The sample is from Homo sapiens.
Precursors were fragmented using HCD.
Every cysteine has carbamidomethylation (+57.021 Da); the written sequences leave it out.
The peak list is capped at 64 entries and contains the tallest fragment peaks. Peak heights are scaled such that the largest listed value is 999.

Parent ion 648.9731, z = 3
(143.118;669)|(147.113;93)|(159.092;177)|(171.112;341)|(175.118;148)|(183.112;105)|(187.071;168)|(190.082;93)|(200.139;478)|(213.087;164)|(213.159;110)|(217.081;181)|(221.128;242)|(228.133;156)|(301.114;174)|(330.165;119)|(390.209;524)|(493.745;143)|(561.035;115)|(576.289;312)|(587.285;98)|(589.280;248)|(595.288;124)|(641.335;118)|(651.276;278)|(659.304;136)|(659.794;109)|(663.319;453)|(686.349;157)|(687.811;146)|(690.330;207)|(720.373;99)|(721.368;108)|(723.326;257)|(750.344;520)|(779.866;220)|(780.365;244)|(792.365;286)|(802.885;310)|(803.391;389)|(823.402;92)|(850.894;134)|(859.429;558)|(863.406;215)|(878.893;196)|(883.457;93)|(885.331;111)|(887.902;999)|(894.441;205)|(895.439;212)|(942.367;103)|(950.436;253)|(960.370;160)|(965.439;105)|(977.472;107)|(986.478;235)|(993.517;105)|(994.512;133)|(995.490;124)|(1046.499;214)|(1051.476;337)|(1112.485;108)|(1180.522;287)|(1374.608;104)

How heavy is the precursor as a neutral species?
1943.897 Da = 3 × (m/z − 1.00728).

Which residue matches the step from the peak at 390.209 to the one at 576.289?
Observed 186.080, residue mass 186.079, matched to tryptophan (W).

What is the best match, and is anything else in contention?
AVSELAGHQ[Deamidated]TSAESWGTGR (prob. 99%)

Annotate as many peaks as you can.
887.902 is y17^2+, 143.118 is a2, 390.209 is y4, 663.319 is y6, 171.112 is b2, 1051.476 is y10, 576.289 is y5, 1180.522 is y11, 792.365 is y7, 723.326 is y14^2+, 950.436 is y9, 780.365 is y15^2+ iso1, 779.866 is y15^2+, 863.406 is y8, 895.439 is b9 iso1, 894.441 is b9, 878.893 is y17-H2O^2+, 217.081 is int SE, 159.092 is W immonium, 175.118 is y1, 687.811 is y13^2+, 659.304 is y12^2+, 995.490 is b10, 330.165 is int SEL, 977.472 is b10-H2O, 1374.608 is y13

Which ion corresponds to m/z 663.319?
The peak at m/z 663.319 belongs to y6, i.e. the last 6 residues (SWGTGR), charge 1+.

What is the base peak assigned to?
m/z 887.902 is labelled y17^2+, which refers to the last 17 residues (SELAGHQTSAESWGTGR), charge 2+.

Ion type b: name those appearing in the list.
b2, b9 and b10.